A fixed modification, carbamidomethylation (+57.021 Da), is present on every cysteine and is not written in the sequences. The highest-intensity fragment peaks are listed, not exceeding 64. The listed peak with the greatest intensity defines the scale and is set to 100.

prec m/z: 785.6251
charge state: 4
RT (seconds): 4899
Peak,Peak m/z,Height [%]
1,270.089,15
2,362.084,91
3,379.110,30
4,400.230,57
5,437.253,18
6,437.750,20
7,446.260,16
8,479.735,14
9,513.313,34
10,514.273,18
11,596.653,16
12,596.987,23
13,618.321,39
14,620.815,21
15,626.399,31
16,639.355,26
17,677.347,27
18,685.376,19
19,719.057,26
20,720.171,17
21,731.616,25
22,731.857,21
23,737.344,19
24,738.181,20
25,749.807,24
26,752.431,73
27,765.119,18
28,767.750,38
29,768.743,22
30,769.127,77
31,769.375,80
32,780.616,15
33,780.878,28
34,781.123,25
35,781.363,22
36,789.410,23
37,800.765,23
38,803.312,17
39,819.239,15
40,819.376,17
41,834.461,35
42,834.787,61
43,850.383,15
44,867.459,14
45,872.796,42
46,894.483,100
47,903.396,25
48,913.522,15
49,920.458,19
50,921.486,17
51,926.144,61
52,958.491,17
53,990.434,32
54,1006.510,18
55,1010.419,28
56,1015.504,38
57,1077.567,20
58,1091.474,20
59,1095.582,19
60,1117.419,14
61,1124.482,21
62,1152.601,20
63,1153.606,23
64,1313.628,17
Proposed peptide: CAMCDTVFTHKPLLSSHFDQHLLPQR at M+1 (high, 90%)
PTMs: only the fixed ones
Intensity explained: 38%
Organism: Homo sapiens
Precursor neutral mass: 3138.471 Da (M+1 peak)
Explained peaks: y3 400.23, y4 513.31, y5 626.40, y7++ 446.26, y9 1153.61, y13++ 789.41, y15++ 894.48, y15+++ 596.65, y16+++ 639.36, y18++ 1077.57, y19+++ 767.75, y20+++ 800.77, y21+++ 834.46, y22+++ 872.80, y23+++ 926.14, b13++ 781.36, b19++ 1124.48, b22++ 1313.63, y7-NH3++ 437.75, prec-H2O++++ 780.88, prec-NH3++++ 781.12, y15+++ M+1 596.99

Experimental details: Sample species: Homo sapiens. The peptides result from digestion with trypsin. Peptide fragmentation: HCD.